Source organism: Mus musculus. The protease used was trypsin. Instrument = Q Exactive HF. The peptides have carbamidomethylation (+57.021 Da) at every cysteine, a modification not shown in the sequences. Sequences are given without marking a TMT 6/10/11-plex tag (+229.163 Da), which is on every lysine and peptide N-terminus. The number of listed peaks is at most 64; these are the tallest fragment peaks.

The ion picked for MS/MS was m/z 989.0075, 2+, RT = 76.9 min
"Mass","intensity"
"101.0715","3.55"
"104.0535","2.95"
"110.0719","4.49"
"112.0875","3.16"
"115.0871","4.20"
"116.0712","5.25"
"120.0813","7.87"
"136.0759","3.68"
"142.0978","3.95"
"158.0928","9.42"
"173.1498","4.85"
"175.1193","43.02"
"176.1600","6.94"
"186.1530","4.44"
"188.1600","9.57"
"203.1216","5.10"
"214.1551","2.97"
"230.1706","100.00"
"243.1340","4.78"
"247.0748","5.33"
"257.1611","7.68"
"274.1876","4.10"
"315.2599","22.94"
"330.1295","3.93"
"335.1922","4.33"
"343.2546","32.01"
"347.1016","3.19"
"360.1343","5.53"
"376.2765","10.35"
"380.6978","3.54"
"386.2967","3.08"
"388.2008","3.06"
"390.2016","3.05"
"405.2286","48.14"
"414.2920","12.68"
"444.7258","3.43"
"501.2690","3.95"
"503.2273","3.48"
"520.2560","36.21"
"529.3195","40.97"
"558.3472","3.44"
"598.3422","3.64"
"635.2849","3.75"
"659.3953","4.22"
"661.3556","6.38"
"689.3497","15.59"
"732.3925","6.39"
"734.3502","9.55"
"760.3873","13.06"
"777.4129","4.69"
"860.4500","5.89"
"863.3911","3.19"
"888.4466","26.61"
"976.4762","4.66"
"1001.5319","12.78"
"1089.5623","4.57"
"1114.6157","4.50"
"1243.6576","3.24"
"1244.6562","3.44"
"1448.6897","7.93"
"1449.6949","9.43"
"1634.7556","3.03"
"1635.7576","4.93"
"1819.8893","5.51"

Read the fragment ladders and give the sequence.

At charge 2+, a precursor m/z of 989.0075 gives a neutral mass of 1976.000 Da.

y fragments, read from the C-terminus, starting with one water and one proton (19.018):
y1 175.1193: +156.1015 = R
y2 274.1876: +99.0683 = V
y3 405.2286: +131.0410 = M
y4 520.2560: +115.0274 = D
y5 635.2849: +115.0289 = D
y6 734.3502: +99.0653 = V
y7 863.3911: +129.0409 = E
y8 976.4762: +113.0851 = L/I
y9 1089.5623: +113.0861 = L/I
y(n) 1448.6897: +359.1274 = a gap, left open
y(n) 1634.7556: +186.0659 = perhaps W, or A + D, or E + G (order unknown)
Mass difference, last y ion to MH+: 342.25 = L/I with the terminal +229.16

Start at 1.007 (a proton) and follow the b series from the N-terminus:
b1 343.2546: +342.2473 = L/I with the terminal +229.16
b2 414.2920: +71.0374 = A
b3 529.3195: +115.0275 = D
b4 689.3497: +160.0302 = C(+57.02)
b5 760.3873: +71.0376 = A
b6 888.4466: +128.0593 = Q
b7 1001.5319: +113.0853 = L/I
b8 1114.6157: +113.0838 = L/I
b9 1243.6576: +129.0419 = E

The assignment is LADCAQLLEVDDMVR, and calculation gives its mass as 1975.991 Da. These steps cannot tell L from I.

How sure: firm
Ions assigned:
| m/z | ion |
|---|---|
| 101.0715 | Imm-Q |
| 104.0535 | Imm-M |
| 112.0875 | Imm-R-NH3 |
| 158.0928 | y1-NH3 |
| 175.1193 | y1 |
| 230.1706 | whole tag |
| 243.1340 | int(LE) |
| 247.0748 | int(DM) |
| 257.1611 | y2-NH3 |
| 274.1876 | y2 |
| 315.2599 | a1 |
| 330.1295 | int(VDD) |
| 343.2546 | b1 |
| 347.1016 | int(ADC) |
| 360.1343 | int(CAQ) |
| 386.2967 | a2 |
| 388.2008 | y3-NH3 |
| 405.2286 | y3 |
| 414.2920 | b2 |
| 503.2273 | y4-NH3 |
| 520.2560 | y4 |
| 529.3195 | b3 |
| 635.2849 | y5 |
| 661.3556 | a4 |
| 689.3497 | b4 |
| 732.3925 | a5 |
| 734.3502 | y6 |
| 760.3873 | b5 |
| 860.4500 | a6 |
| 863.3911 | y7 |
| 888.4466 | b6 |
| 976.4762 | y8 |
| 1001.5319 | b7 |
| 1089.5623 | y9 |
| 1114.6157 | b8 |
| 1243.6576 | b9 |
| 1244.6562 | b9 isotope |
| 1448.6897 | y12 |
| 1449.6949 | y12 isotope |
| 1634.7556 | y14 |
| 1635.7576 | y14 isotope |